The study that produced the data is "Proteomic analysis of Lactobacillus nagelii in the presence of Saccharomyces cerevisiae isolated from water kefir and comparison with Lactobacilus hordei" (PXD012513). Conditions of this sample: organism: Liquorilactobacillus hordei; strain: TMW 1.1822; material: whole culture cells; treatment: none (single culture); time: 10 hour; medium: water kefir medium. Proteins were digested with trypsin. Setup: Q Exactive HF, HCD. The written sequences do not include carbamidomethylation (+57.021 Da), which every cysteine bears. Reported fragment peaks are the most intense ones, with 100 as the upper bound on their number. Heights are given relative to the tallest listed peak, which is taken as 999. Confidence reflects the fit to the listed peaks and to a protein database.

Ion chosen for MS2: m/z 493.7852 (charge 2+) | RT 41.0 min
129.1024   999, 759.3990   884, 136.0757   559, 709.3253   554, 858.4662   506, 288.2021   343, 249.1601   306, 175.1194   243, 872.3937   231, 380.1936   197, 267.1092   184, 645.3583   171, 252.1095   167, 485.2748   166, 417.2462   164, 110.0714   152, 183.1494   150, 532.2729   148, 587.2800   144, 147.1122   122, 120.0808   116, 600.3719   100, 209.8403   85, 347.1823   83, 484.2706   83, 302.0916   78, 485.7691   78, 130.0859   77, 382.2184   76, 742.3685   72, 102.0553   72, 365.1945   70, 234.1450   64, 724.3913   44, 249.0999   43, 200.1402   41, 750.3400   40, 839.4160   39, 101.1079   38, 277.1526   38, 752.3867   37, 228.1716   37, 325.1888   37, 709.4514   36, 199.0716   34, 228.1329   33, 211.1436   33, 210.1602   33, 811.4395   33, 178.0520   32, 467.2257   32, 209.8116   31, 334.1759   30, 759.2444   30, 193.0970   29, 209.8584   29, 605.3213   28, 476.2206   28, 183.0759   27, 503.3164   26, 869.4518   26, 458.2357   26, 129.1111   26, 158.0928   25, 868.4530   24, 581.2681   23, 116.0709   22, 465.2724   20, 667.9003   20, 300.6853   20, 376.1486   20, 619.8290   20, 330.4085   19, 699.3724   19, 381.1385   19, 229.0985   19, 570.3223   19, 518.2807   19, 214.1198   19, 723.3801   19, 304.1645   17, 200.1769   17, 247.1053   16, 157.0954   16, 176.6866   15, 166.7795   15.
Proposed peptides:
- KVNIDEIR, 0.99
Theoretical neutral mass: 985.5556 Da
Share of listed intensity explained: 35%
Cleavages seen: 7 of 7
Protein's organism: Liquorilactobacillus nagelii
Order taken from the database: none
Fragment matches:
175.12 → y1
288.20 → y2
417.25 → y3
532.27 → y4
645.36 → y5
759.40 → y6
858.47 → y7
228.17 → b2
570.32 → b5
699.37 → b6
158.09 → y1-NH3
742.37 → y6-NH3
210.16 → b2-H2O
211.14 → b2-NH3
325.19 → b3-NH3
277.15 → b5-NH3^2
101.11 → a1
200.18 → a2
485.27 → precursor-NH3^2
102.06 → immonium E